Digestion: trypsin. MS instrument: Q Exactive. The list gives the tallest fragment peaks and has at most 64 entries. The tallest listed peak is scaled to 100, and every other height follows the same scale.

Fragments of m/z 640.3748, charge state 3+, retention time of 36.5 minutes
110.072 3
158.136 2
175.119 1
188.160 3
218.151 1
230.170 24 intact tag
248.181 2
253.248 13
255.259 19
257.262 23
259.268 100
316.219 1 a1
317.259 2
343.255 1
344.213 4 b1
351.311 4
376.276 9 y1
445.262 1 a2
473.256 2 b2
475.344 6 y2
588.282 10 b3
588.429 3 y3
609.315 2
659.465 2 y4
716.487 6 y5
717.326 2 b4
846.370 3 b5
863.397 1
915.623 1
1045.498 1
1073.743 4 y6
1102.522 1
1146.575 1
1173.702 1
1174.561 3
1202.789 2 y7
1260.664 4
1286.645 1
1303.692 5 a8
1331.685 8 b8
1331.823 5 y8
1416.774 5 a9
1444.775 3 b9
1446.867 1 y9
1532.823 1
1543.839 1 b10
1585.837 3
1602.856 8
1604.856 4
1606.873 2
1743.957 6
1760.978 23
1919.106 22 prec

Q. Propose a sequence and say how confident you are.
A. [TMT6plex]-NEDEEK[TMT6plex]GAIVK[TMT6plex]
Confidence: 99%

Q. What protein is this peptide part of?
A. Legumin A2 (LEGA2, P15838, Pisum sativum), residues 239 to 249 (other genes whose proteins hold it: 4).